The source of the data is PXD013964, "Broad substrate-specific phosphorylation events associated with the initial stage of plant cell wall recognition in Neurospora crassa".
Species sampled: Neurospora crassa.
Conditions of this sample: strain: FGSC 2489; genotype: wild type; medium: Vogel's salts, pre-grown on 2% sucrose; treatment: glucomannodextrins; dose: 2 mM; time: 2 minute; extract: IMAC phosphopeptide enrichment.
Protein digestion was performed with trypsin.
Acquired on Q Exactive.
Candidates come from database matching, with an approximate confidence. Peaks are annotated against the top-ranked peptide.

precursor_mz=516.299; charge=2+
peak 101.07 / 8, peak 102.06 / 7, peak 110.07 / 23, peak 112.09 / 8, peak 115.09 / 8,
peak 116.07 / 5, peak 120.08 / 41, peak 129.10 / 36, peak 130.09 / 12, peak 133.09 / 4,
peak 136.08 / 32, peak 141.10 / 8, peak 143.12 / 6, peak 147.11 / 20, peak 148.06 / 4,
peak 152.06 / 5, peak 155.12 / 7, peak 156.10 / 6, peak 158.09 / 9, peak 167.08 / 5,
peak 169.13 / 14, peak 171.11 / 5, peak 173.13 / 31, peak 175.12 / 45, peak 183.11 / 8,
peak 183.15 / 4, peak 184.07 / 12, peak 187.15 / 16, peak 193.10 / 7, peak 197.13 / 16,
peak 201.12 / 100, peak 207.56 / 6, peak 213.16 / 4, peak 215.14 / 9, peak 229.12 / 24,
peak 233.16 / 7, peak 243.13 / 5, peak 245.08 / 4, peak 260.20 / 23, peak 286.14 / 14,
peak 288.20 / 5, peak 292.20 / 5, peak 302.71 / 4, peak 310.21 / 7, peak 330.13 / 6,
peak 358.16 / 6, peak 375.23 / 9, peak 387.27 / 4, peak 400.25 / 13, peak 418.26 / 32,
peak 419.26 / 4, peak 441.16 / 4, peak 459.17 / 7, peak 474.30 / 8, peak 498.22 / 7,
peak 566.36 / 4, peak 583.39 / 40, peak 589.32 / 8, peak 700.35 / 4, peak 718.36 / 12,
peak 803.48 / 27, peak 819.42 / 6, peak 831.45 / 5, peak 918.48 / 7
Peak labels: 112.09 -> imm R-NH3 | 136.08 -> imm Y | 158.09 -> y1-NH3 | 175.12 -> y1 | 201.12 -> a2 | 229.12 -> b2 | 286.14 -> b3 | 292.20 -> y5(2+) | 310.21 -> internal-PVI | 387.27 -> y3 | 566.36 -> y5-NH3 | 583.39 -> y5 | 803.48 -> y7
Shortlist:
* DIGYPVIVR [near certain, 98%]
PTMs: none
Cleavages seen: 5 of 8
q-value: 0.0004
Precursor neutral mass: 1030.583 Da